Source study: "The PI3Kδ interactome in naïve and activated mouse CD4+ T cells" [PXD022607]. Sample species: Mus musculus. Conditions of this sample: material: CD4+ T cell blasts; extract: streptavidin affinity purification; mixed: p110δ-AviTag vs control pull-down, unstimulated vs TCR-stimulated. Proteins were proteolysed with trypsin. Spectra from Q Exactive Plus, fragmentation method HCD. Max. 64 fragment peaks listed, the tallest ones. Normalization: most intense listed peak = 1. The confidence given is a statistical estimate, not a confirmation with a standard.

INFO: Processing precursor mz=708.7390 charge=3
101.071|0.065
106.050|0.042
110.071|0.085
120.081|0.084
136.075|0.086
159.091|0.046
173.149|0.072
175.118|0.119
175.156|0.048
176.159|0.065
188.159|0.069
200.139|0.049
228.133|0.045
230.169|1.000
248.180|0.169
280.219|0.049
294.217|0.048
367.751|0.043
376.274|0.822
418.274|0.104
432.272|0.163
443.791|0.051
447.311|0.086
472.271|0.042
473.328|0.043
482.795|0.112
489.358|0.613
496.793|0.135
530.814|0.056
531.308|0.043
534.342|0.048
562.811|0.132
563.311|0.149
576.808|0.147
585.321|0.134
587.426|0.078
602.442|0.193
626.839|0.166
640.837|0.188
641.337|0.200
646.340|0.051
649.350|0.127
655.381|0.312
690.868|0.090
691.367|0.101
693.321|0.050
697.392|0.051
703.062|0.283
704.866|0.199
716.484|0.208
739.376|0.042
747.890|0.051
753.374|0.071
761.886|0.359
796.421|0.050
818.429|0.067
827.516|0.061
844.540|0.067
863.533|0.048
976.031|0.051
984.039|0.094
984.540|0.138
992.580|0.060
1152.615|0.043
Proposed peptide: [+229.1629]-K[+229.1629]FEEC[+57.0215]QQNIIK[+229.1629] (confidence 0.99)
Modified residues: a TMT 6/10/11-plex tag on the N-terminus, a TMT 6/10/11-plex tag on K1, carbamidomethylation on C5 and a TMT 6/10/11-plex tag on K11
Theoretical neutral mass: 2123.2017 Da
Precursor mass error: -3.1 ppm
Share of listed intensity explained: 62%
Bond coverage: 10 of 10
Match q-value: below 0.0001
From protein: E3 SUMO-protein ligase RanBP2 (Ranbp2, Q9ERU9)
Location: 2865-2875
Interpreted peaks: immonium Q = 101.071 | immonium F = 120.081 | int(NI-CO) = 200.139 | int(NI) = 228.133 | cleaved tag = 230.169 | b1++ = 294.217 | b2++ = 367.751 | y1 = 376.274 | b3++ = 432.272 | y2 = 489.358 | b4++ = 496.793 | b5++ = 576.808 | b1 = 587.426 | y3 = 602.442 | b6++ = 640.837 | b6++ isotope = 641.337 | prec-NH3+++ = 703.062 | b7++ = 704.866 | y4 = 716.484 | b8-NH3++ = 753.374 | b8++ = 761.886 | b9++ = 818.429 | y5-NH3 = 827.516 | y5 = 844.540 | b3 = 863.533 | b4 = 992.580 | b5 = 1152.615